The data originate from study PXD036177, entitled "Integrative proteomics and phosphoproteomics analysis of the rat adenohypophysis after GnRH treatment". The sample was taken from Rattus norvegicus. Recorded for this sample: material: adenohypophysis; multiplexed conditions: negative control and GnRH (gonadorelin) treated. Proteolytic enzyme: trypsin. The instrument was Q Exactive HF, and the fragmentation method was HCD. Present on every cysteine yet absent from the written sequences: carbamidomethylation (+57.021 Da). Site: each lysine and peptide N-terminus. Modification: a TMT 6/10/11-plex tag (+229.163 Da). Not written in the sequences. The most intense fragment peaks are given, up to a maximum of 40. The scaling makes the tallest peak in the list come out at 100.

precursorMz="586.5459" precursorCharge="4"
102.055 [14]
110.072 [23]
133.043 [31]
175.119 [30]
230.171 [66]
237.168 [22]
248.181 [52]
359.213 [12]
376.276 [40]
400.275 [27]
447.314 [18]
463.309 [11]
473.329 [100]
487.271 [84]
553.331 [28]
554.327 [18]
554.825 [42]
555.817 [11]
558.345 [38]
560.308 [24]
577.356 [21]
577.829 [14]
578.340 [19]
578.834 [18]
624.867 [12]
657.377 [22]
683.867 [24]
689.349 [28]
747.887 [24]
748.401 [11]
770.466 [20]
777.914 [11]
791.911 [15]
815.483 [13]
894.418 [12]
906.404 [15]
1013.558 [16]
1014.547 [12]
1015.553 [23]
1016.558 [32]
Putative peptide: GICECGACKCTDPK 0.99
PTMs: only the fixed ones; Elemental formula: C87[13C]12H166N23[15N]3O30S4; Theoretical neutral mass: 2342.1460 Da; Error: +3.6 ppm; Intensity explained: 40%; Protein: Integrin beta-1 (Itgb1, P49134); Taxon: Rattus norvegicus; Precursor neutral mass: 2342.154 Da; Order taken from the database: G1-I2, C8-D12
Fragment annotation:
E immonium 102.055
C(cam) immonium 133.043
whole tag 230.171
y(2)^2+ 237.168
y(1) 376.276
b(2) 400.275
y(2) 473.329
b(3) 560.308
y(7)^2+ 683.867
b(4) 689.349
y(9)^2+ 747.887
b(6) 906.404